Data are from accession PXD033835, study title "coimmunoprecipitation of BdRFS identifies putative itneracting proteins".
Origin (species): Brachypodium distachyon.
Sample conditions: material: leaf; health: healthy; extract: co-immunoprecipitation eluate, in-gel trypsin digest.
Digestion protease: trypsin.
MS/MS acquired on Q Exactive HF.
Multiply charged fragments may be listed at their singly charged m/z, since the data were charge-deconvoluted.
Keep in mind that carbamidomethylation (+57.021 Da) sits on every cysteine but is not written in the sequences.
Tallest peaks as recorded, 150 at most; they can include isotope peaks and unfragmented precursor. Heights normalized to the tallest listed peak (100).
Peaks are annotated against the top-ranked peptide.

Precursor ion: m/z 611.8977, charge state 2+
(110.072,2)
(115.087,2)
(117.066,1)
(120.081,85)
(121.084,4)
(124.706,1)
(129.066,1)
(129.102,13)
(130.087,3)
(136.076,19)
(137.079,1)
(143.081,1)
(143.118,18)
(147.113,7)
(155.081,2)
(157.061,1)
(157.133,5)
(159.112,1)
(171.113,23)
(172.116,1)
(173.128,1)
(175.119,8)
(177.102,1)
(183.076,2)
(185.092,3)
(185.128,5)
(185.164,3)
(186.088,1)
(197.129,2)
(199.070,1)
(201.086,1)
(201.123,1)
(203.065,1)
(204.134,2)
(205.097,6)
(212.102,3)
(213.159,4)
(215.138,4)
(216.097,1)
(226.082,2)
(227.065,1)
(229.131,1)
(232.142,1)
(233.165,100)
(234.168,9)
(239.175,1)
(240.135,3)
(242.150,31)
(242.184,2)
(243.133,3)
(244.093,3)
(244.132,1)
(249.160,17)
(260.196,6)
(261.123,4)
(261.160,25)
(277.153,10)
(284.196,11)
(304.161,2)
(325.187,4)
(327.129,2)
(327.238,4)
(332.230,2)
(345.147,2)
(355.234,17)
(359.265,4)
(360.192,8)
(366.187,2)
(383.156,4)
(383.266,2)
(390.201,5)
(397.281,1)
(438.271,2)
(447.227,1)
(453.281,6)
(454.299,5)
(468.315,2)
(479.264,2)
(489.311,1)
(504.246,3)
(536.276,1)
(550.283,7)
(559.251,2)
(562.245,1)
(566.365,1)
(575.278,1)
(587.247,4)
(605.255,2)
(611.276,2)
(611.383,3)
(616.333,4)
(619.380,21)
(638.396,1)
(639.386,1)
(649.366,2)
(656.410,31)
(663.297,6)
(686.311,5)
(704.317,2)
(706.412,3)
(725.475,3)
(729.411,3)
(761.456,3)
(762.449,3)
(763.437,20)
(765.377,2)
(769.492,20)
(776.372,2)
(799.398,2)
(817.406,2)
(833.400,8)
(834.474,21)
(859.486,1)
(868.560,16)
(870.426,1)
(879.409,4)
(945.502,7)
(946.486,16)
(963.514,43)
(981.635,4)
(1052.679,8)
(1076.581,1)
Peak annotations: 147.113 [y1+]; 204.134 [y2+]; 332.230 [y3+]; 656.410 [y6+]; 769.492 [y7+]; 868.560 [y8+]; 981.635 [y9+]; 1052.679 [y10+]; 171.113 [b2+]; 242.150 [b3+]; 355.234 [b4+]; 454.299 [b5+]; 129.102 [y1-H2O+]; 130.087 [y1-NH3+]; 639.386 [y6-NH3+]; 761.456 [b8-NH3+]; 143.118 [a2+]; 327.238 [a4+]; 284.196 [internal-VAL]; 325.187 [internal-LPN]; 383.266 [internal-VALV]; 397.281 [internal-ALVL]; 438.271 [internal-LPNL]; 453.281 [internal-PNLK]; 172.116 [b2+ 13C]
Best match: AVALVLPNLKGK
ID confidence: high
Calculated mass: 1221.7809 Da | Mass error: -0.0 ppm | Explained intensity: 28% | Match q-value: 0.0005 | Taxon: Brachypodium distachyon | Neutral mass: 1221.781 Da | Residues whose order the peaks leave open: A1-V2, P7-L9